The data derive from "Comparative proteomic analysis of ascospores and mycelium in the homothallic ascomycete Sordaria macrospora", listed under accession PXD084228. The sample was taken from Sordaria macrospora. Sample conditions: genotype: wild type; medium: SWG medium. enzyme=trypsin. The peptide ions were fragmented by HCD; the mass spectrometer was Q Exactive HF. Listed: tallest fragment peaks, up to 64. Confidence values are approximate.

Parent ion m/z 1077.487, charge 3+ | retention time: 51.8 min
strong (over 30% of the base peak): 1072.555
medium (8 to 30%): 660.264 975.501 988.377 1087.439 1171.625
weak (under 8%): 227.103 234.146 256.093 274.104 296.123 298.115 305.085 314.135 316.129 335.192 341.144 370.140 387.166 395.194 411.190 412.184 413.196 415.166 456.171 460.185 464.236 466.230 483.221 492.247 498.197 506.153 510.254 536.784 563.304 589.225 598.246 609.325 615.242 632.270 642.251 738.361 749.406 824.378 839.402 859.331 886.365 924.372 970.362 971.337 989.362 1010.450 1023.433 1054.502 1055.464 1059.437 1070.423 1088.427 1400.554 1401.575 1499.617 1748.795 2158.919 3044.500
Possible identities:
* GSEWEAPESVPDQAADM[+15.9949]NEVPPESVVETSK: highly likely
Chemical formula: C136H208N34O55S
Calculated monoisotopic mass: 3229.4245 Da
Bonds covered: 13 of 29
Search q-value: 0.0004
Protein's organism: Sordaria macrospora
Measured neutral mass: 3229.439 Da
Fragment assignments: y2 +SK (234.146) | y3 +T (335.192) | y4 +E (464.236) | y5 +V (563.304) | y7 +SV (749.406) | y9 +PE (975.501) | y10 +P (1072.555) | y10(2+) (536.784) | y11 +V (1171.625) | b3 +GSE (274.104) | b4 +W (460.185) | b5 +E (589.225) | b6 +A (660.264) | b8 +PE (886.365) | b20 (2158.919) | b3-H2O (256.093) | b6-H2O (642.251) | a6 (632.270) | internal PE (227.103) | internal PES-H2O (296.123) | internal PES (314.135) | internal EW (316.129) | internal PDQ (341.144) | internal WEA (387.166) | internal PPES (411.190) | internal PDQA (412.184) | internal PDQAA (483.221) | internal DM[+15.9949]NE (506.153) | internal PESVP (510.254) | internal PDQAAD (598.246) | internal PPESVV (609.325)